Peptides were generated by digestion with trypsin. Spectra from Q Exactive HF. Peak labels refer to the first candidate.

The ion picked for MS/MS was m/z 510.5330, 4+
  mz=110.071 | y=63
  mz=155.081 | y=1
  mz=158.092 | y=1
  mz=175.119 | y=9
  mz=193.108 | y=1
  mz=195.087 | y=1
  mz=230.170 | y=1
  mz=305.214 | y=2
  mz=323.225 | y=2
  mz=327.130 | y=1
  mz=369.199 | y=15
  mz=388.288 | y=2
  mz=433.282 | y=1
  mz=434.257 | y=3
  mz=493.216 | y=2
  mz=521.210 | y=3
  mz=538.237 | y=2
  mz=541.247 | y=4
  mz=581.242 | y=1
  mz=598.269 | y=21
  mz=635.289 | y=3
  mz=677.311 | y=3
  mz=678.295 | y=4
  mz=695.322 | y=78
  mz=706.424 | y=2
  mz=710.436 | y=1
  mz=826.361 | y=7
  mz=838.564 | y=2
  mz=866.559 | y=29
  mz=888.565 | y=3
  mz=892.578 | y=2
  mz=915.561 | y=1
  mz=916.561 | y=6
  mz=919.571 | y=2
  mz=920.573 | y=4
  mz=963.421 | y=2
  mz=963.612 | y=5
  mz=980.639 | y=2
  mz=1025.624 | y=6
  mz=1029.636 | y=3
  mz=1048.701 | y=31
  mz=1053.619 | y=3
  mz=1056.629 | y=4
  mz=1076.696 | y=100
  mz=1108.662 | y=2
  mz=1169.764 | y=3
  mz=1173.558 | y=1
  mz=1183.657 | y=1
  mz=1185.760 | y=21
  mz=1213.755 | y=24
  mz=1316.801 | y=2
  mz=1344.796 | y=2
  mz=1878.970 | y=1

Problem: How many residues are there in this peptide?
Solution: Peptide length = 13 residues.

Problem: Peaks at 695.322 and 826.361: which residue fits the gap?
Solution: Difference 131.039, in line with methionine (M) (residue mass 131.040).

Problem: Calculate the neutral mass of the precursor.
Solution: The neutral mass is 2038.103 Da, from (m/z − 1.00728) × 4.

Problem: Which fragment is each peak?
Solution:
1076.696  b4+
695.322  y7+
110.071  Imm-H
1048.701  a4+
866.559  b2+
1213.755  b5+
1185.760  a5+
598.269  y6+
369.199  y3+
175.119  y1+
826.361  y8+
963.612  b3+
678.295  y7-NH3+
541.247  y5+
677.311  y7-H2O+
434.257  b1+
521.210  internal-PGGDGH
305.214  cleaved tag
838.564  a2+
1344.796  b6+
963.421  y9+
1316.801  a6+
581.242  y6-NH3+
327.130  internal-PGGD
1173.558  y11+
155.081  internal-PG
158.092  y1-NH3+
195.087  internal-GH

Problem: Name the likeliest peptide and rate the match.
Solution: [+304.2071]-EK[+304.2071]PLHMPGGDGHR
Conf.: 99%

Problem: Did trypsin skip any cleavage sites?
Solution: None.

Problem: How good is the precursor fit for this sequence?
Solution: The m/z should be 510.5330 in theory, so the error is +0.1 ppm.

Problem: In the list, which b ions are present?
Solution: b1, b2, b3, b4, b5 and b6.

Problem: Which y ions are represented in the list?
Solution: y1, y3, y5, y6, y7, y8, y9 and y11.